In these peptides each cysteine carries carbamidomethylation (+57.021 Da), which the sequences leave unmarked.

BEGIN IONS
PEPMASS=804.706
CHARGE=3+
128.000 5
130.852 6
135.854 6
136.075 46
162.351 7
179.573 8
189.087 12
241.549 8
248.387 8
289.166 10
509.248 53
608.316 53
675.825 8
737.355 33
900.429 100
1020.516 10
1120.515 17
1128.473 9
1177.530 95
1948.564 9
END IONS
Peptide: STLPHHM[Oxidation]VTSQGGYYEVGYGGR
Posterior probability: 90%
Modified residues: oxidation on M7
Elemental formula: C105H154N30O34S
Intensity explained: 83%
Cleavages seen: 8 of 21
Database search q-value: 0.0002
Residues whose order the peaks leave open: S1-T2, L3-Q11, G13-Y14, G18-Y19, G20-R22
Identified fragments: 289.17 is y(3) | 509.25 is y(5) | 608.32 is y(6) | 737.36 is y(7) | 900.43 is y(8) | 1120.52 is y(10) | 1177.53 is y(11) | 189.09 is b(2) | 136.08 is imm(Y)

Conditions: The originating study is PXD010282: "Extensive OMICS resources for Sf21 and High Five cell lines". The study's record names Spodoptera frugiperda and Trichoplusia ni. Sample details: strain: High Five; material: cells; extract: tryptic peptides, high pH reversed-phase prefractionated; method: MaxQuant Andromeda peak list, HCD FTMS. Peptides were produced with trypsin as the protease. Fragment peaks have been charge-reduced to 1+ wherever their charge could be determined.